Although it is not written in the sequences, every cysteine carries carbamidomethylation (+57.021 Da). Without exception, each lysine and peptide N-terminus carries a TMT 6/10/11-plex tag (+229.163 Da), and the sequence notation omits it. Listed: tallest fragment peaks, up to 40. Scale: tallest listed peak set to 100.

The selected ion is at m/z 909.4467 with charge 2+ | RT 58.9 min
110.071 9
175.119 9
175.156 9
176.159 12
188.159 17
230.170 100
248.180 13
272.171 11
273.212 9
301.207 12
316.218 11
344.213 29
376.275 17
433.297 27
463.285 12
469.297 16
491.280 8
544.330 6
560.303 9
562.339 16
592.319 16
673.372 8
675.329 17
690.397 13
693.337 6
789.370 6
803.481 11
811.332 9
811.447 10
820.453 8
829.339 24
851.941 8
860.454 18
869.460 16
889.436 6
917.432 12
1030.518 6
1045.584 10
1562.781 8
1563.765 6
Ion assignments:
376.275 → y1 +K
433.297 → y2 +G
562.339 → y3 +E
690.397 → y4 +Q
803.481 → y5 +L
1045.584 → y7 +NQ
344.213 → b1 +N
491.280 → b2 +F
544.330 → y3-H2O
673.372 → y4-NH3
560.303 → b3-H3PO4
675.329 → b4-H3PO4
789.370 → b5-H3PO4
917.432 → b6-H3PO4
1030.518 → b7-H3PO4
316.218 → a1
463.285 → a2
860.454 → precursor-H3PO4²⁺
230.170 → tag ion
Top candidate: NFS(ph)DNQLQEGK [99%]
PTMs: phosphorylation on S3
Matched intensity: 59%
Cleavages seen: 8 of 10
Residues whose order the peaks leave open: S3-D4, N5-Q6

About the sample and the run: Sample source (organism): Homo sapiens. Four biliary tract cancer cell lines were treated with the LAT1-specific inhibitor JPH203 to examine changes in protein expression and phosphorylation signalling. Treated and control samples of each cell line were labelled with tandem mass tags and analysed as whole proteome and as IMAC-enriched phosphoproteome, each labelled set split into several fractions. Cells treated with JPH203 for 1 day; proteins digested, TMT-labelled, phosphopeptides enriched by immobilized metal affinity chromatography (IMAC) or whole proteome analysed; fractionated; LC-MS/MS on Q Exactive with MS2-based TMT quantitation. Experimental condition: strain: KKU-213; material: biliary tract cancer cells; extract: IMAC phosphopeptide enrichment. enzyme=trypsin. What were the spectra measured on? Q Exactive.